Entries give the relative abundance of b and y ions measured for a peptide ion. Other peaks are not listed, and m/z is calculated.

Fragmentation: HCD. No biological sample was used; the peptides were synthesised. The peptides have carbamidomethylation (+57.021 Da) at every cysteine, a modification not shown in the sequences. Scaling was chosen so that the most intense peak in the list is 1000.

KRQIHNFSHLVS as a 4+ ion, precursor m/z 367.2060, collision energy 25
106.050 : 245 y(1)+;
205.118 : 36 y(2)+;
332.206 : 86 b(5)++;
383.541 : 421 b(9)+++;
389.228 : 33 b(6)++;
421.235 : 228 b(10)+++;
454.258 : 66 b(11)+++;
506.278 : 69 b(8)++;
542.293 : 20 y(5)+;
574.807 : 1000 b(9)++;
631.349 : 182 b(10)++

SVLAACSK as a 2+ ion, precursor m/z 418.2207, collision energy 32
147.113 : 52 y(1)+;
187.108 : 459 b(2)+;
234.145 : 152 y(2)+;
300.192 : 58 b(3)+;
325.171 : 29 y(6)++;
371.229 : 6 b(4)+;
394.175 : 266 y(3)+;
465.213 : 487 y(4)+;
536.250 : 599 y(5)+;
649.334 : 1000 y(6)+;
748.402 : 8 y(7)+

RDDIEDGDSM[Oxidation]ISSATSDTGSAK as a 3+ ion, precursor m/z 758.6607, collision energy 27
147.113 : 36 y(1)+;
218.150 : 26 y(2)+;
305.182 : 33 y(3)+;
315.148 : 13 b(5)++;
362.203 : 53 y(4)+;
383.682 : 20 y(8)++;
387.162 : 35 b(3)+;
401.172 : 17 b(7)++;
419.201 : 12 y(9)++;
458.686 : 42 b(8)++;
463.251 : 158 y(5)+;
500.246 : 133 b(4)+;
502.202 : 118 b(9)++;
506.233 : 34 y(11)++;
562.775 : 19 y(12)++;
575.719 : 250 b(10)++;
578.278 : 119 y(6)+;
629.289 : 206 b(5)+;
632.262 : 122 b(11)++;
636.293 : 24 y(13)++;
665.310 : 322 y(7)+;
675.778 : 287 b(12)++;
719.294 : 33 b(13)++;
737.322 : 177 y(15)++;
744.316 : 189 b(6)+;
754.812 : 16 b(14)++;
766.358 : 645 y(8)+;
801.337 : 53 b(7)+;
805.336 : 27 b(15)++;
837.395 : 393 y(9)+;
916.364 : 283 b(8)+;
924.427 : 686 y(10)+;
985.400 : 241 b(19)++;
1003.396 : 226 b(9)+;
1011.459 : 1000 y(11)+;
1124.543 : 220 y(12)+;
1150.432 : 734 b(10)+;
1263.516 : 134 b(11)+;
1271.578 : 12 y(13)+;
1350.548 : 29 b(12)+;
1437.580 : 13 b(13)+

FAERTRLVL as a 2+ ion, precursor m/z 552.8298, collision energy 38
132.102 : 437 y(1)+;
219.113 : 459 b(2)+;
231.170 : 184 y(2)+;
379.256 : 312 y(6)++;
381.206 : 1000 b(6)++;
437.748 : 227 b(7)++;
443.777 : 105 y(7)++;
479.296 : 105 y(8)++;
487.283 : 263 b(8)++;
504.257 : 117 b(4)+;
601.403 : 273 y(5)+

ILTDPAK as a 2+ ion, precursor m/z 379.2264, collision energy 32
147.113 : 157 y(1)+;
218.150 : 99 y(2)+;
227.175 : 74 b(2)+;
315.203 : 1000 y(3)+;
328.223 : 2 b(3)+;
430.230 : 71 y(4)+;
443.250 : 2 b(4)+;
531.277 : 288 y(5)+;
644.361 : 237 y(6)+

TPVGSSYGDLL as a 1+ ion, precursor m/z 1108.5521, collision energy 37
132.102 : 42 y(1)+;
199.108 : 1000 b(2)+;
245.186 : 122 y(2)+;
298.176 : 483 b(3)+;
355.198 : 589 b(4)+;
442.230 : 215 b(5)+;
529.262 : 103 b(6)+;
580.298 : 24 y(5)+;
864.373 : 146 b(9)+;
1007.504 : 19 y(10)+

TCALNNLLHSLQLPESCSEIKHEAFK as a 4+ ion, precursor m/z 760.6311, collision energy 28
147.113 : 235 y(1)+;
183.113 : 20 y(3)++;
262.086 : 934 b(2)+;
294.181 : 177 y(2)+;
333.123 : 543 b(3)+;
365.218 : 158 y(3)+;
436.753 : 43 y(7)++;
446.207 : 50 b(4)+;
494.261 : 106 y(4)+;
521.249 : 98 y(13)+++;
544.790 : 56 y(9)++;
562.779 : 56 b(10)++;
624.806 : 39 y(10)++;
631.320 : 231 y(5)+;
668.322 : 244 y(11)++;
674.293 : 48 b(6)+;
683.351 : 136 b(12)++;
714.021 : 157 y(18)+++;
732.843 : 128 y(12)++;
759.415 : 194 y(6)+;
781.369 : 1000 y(13)++;
787.377 : 44 b(7)+;
789.411 : 62 y(20)+++;
827.425 : 81 y(21)+++;
837.911 : 192 y(14)++;
849.421 : 49 b(22)+++;
865.439 : 332 y(22)+++;
872.499 : 97 y(7)+;
900.461 : 65 b(8)+;
901.941 : 152 y(15)++;
903.134 : 288 y(23)+++;
926.813 : 858 y(24)+++;
958.483 : 120 y(16)++;
1001.541 : 52 y(8)+;
1001.999 : 242 y(17)++;
1019.988 : 57 b(18)++;
1070.528 : 333 y(18)++;
1088.573 : 106 y(9)+;
1127.070 : 83 y(19)++;
1248.604 : 74 y(10)+;
1297.655 : 43 y(22)++;
1335.636 : 69 y(11)+;
1561.732 : 193 y(13)+

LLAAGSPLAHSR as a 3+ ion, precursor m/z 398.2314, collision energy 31
175.119 : 86 y(1)+;
227.175 : 258 b(2)+;
235.627 : 27 y(4)++;
262.151 : 118 y(2)+;
292.169 : 48 y(5)++;
298.213 : 33 b(3)+;
340.696 : 726 y(6)++;
384.212 : 118 y(7)++;
399.210 : 226 y(3)+;
412.722 : 67 y(8)++;
448.241 : 85 y(9)++;
470.247 : 536 y(4)+;
483.759 : 37 y(10)++;
583.331 : 304 y(5)+;
680.384 : 1000 y(6)+;
767.416 : 90 y(7)+;
824.437 : 377 y(8)+;
895.474 : 106 y(9)+;
966.512 : 24 y(10)+

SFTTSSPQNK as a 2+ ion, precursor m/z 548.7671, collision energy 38
147.113 : 385 y(1)+;
235.108 : 553 b(2)+;
261.156 : 435 y(2)+;
336.155 : 171 b(3)+;
486.267 : 1000 y(4)+;
573.299 : 304 y(5)+;
660.331 : 553 y(6)+;
761.379 : 391 y(7)+;
862.427 : 551 y(8)+

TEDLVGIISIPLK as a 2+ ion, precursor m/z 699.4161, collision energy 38
147.113 : 241 y(1)+;
231.098 : 346 b(2)+;
260.197 : 106 y(2)+;
346.124 : 871 b(3)+;
357.250 : 1000 y(3)+;
459.209 : 96 b(4)+;
470.334 : 63 y(4)+;
557.366 : 89 y(5)+;
670.450 : 114 y(6)+;
840.555 : 197 y(8)+;
939.624 : 65 y(9)+

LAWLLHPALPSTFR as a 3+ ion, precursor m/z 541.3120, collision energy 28
175.119 : 19 y(1)+;
185.128 : 281 b(2)+;
304.164 : 154 y(5)++;
322.187 : 4 y(2)+;
360.706 : 14 y(6)++;
371.208 : 116 b(3)+;
416.247 : 18 b(7)++;
423.235 : 19 y(3)+;
444.751 : 107 y(8)++;
451.766 : 10 b(8)++;
484.292 : 40 b(4)+;
510.267 : 51 y(4)+;
513.280 : 268 y(9)++;
569.822 : 104 y(10)++;
597.376 : 3 b(5)+;
607.320 : 346 y(5)+;
626.364 : 240 y(11)++;
719.404 : 1000 y(12)++;
720.404 : 314 y(6)+;
734.435 : 20 b(6)+;
754.922 : 418 y(13)++;
791.441 : 53 y(7)+;
831.488 : 51 b(7)+;
888.494 : 968 y(8)+;
902.525 : 40 b(8)+;
1015.609 : 26 b(9)+;
1025.553 : 105 y(9)+;
1138.637 : 31 y(10)+

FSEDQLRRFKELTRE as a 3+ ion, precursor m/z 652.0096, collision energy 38
148.060 : 958 y(1)+;
235.108 : 693 b(2)+;
304.162 : 157 y(2)+;
364.150 : 51 b(3)+;
405.209 : 239 y(3)+;
479.177 : 129 b(4)+;
516.765 : 471 b(8)++;
518.293 : 1000 y(4)+;
539.804 : 393 y(8)++;
590.299 : 73 b(9)++;
617.854 : 55 y(9)++;
647.336 : 642 y(5)+;
654.346 : 280 b(10)++;
674.396 : 71 y(10)++;
718.868 : 393 b(11)++;
738.426 : 97 y(11)++;
775.431 : 582 y(6)+;
795.939 : 167 y(12)++;
825.934 : 273 b(13)++;
860.460 : 182 y(13)++;
876.421 : 115 b(7)+;
903.977 : 122 y(14)++;
903.984 : 122 b(14)++;
922.499 : 487 y(7)+